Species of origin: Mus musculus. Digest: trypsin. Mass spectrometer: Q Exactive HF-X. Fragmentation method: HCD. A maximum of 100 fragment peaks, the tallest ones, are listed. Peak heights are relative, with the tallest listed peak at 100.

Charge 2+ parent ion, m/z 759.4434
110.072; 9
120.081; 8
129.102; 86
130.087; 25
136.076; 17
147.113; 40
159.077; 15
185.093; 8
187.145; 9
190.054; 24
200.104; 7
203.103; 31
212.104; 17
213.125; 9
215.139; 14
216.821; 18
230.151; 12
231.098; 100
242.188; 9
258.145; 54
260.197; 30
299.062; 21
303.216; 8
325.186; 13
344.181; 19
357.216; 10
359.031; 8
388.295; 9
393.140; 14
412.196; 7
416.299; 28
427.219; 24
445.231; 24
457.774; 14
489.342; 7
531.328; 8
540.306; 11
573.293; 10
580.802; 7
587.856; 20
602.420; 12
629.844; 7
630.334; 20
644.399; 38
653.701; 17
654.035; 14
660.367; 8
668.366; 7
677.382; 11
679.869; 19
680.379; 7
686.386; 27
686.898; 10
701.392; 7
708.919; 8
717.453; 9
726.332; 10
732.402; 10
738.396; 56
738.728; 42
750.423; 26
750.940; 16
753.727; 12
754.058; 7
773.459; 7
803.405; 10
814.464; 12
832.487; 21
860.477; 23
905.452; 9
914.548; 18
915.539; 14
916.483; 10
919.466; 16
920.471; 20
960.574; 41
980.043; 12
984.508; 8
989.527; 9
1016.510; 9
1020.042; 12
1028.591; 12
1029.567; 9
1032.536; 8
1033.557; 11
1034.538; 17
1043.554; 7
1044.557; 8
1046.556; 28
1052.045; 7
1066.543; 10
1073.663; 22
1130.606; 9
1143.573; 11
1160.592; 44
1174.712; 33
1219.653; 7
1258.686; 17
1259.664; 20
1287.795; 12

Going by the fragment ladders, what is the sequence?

Precursor at m/z 759.4434 and 2+, hence neutral mass 1516.872 Da.

Beginning at water plus a proton (19.018), read the y ions from the C-terminus:
y1 147.113: +128.095 = K
y2 260.197: +113.084 = L/I
y3 388.295: +128.098 = K
y4 489.342: +101.047 = T
y5 602.420: +113.078 = L/I
y6 717.453: +115.033 = D
y7 832.487: +115.034 = D
y8 960.574: +128.087 = K
y9 1073.663: +113.089 = L/I
y10 1174.712: +101.049 = T
y11 1287.795: +113.083 = L/I
Gap between the last y ion and the whole peptide (MH+): 230.08 = a gap that could be E + T

The b ions, taken from the N-terminus, build up from a proton (1.007):
b2 231.098: +230.091 = a gap that could be E + T, or M + V
b3 344.181: +113.083 = L/I
b4 445.231: +101.050 = T
b? 1130.606: +685.375 = an unresolved gap
b? 1258.686: +128.080 = K
Last b -> MH+ - H2O (whole peptide): 241.18 = a gap that could be K + L/I

Together the steps give [230.091 Da]LTLKDDLTKLK, with each open stretch written as its mass. Read L as L or I.

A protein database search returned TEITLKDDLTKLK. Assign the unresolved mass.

Gap 230.091 -> TE (230.090)
The peptide's calculated mass is 1516.871 Da.

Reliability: very high, 99%
Annotated peaks: y1 at 147.113 | y2 at 260.197 | y3 at 388.295 | y4 at 489.342 | y5 at 602.420 | y6 at 717.453 | y7 at 832.487 | y8 at 960.574 | y9 at 1073.663 | y10 at 1174.712 | y10++ at 587.856 | y11 at 1287.795 | y11++ at 644.399 | y12++ at 708.919 | b2 at 231.098 | b3 at 344.181 | b4 at 445.231 | b10 at 1130.606 | b11 at 1258.686 | b11++ at 629.844 | b12++ at 686.386 | y1-H2O at 129.102 | y1-NH3 at 130.087 | y2-H2O at 242.188 | y7-H2O at 814.464 | b4-H2O at 427.219 | b5-H2O at 540.306 | b12-H2O++ at 677.382 | a2 at 203.103 | prec-NH3++ at 750.940 | int. LKD at 357.216